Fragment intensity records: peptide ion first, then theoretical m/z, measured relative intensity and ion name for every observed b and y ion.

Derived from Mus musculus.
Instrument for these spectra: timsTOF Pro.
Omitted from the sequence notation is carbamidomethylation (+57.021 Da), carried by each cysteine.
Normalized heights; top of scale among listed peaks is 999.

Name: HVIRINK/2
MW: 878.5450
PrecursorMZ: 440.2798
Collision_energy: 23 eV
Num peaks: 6
374.240 481 y3
506.320 370 b4
530.341 296 y4
643.425 999 y5
733.447 271 b6
742.493 579 y6

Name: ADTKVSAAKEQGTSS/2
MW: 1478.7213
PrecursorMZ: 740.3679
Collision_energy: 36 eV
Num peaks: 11
479.210 606 y5
515.282 690 b5
602.314 678 b6
608.252 107 y6
673.352 333 b7
744.389 833 b8
807.384 999 y8
878.421 714 y9
965.453 939 y10
1001.526 392 b10
1064.522 476 y11

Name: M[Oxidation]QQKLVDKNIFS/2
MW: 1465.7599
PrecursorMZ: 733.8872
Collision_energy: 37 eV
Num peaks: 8
404.160 575 b3
608.340 684 y5
645.339 465 b5
744.407 547 b6
822.436 287 y7
859.434 999 b7
935.520 588 y8
1101.572 287 b9

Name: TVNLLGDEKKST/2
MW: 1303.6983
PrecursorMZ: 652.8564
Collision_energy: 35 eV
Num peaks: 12
315.166 999 b3
335.193 641 y3
428.250 308 b4
463.287 427 y4
541.334 63 b5
592.330 138 y5
707.357 440 y6
764.378 886 y7
877.463 603 y8
990.547 145 y9
1098.615 295 b10
1104.589 138 y10

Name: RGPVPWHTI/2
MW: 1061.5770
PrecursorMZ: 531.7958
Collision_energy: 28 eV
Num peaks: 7
370.208 330 y3
410.251 75 b4
507.304 346 b5
556.288 353 y4
653.341 451 y5
693.383 999 b6
830.442 398 b7

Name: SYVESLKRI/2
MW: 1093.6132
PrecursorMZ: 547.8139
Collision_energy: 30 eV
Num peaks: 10
350.171 232 b3
416.298 127 y3
479.214 197 b4
529.382 460 y4
566.246 263 b5
616.414 999 y5
679.330 131 b6
745.457 977 y6
807.425 175 b7
844.525 758 y7

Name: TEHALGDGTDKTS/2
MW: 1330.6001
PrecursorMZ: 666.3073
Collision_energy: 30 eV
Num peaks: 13
368.156 565 b3
439.194 212 b4
551.267 878 y5
552.278 535 b5
608.289 656 y6
609.299 262 b6
724.326 999 b7
780.337 494 y8
781.348 363 b8
882.395 91 b9
893.421 212 y9
964.458 121 y10
997.422 101 b10

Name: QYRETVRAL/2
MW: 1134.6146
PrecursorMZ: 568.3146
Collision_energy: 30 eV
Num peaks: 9
359.240 999 y3
448.230 574 b3
458.309 583 y4
559.356 833 y5
577.273 527 b4
678.321 379 b5
688.399 102 y6
777.389 500 b6
1007.563 102 y8